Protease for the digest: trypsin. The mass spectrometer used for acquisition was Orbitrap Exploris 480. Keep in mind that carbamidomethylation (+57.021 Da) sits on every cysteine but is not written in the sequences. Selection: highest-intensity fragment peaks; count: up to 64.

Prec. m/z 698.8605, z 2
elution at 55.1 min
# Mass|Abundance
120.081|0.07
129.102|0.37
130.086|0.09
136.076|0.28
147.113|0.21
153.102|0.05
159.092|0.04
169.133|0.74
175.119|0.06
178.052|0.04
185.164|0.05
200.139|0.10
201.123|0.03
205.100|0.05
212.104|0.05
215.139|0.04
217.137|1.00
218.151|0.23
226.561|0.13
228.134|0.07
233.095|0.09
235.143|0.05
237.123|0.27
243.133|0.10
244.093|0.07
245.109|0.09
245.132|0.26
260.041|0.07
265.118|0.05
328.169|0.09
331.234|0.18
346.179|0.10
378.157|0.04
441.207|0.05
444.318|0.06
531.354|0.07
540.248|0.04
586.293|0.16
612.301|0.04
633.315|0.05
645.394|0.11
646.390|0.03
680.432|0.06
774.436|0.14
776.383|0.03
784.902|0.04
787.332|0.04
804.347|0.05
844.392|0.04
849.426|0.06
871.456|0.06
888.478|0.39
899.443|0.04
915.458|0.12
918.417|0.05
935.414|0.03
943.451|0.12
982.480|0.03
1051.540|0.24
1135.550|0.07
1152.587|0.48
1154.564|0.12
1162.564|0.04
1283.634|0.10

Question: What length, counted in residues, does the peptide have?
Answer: 12 residues.

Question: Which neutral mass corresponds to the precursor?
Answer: Applying (m/z − 1.00728) × 2 yields 1395.706 Da.

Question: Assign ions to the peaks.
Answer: a2 217.137; y10 1152.587; y8 888.478; y1-H2O 129.102; imm. Y 136.076; TY-CO internal 237.123; b2 245.132; y9 1051.540; y2 218.151; y1 147.113; y3 331.234; y7 774.436; y6 645.394; y2-H2O 200.139; y11 1283.634; b3 346.179; y1-NH3 130.086; MT internal 233.095; b3-H2O 328.169; y5 531.354; y10-NH3 1135.550; NE internal 244.093; y8-NH3 871.456; y4 444.318; y11-H2O++ 633.315; TY internal 265.118; MT-CO internal 205.100; y2-NH3 201.123

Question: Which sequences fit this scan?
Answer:
1. IMTYNENSILAK | 0.99

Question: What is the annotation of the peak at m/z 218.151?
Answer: The ion observed at m/z 218.151 is y2. It represents the last 2 residues (AK), charge 1+.

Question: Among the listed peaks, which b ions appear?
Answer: b2 and b3.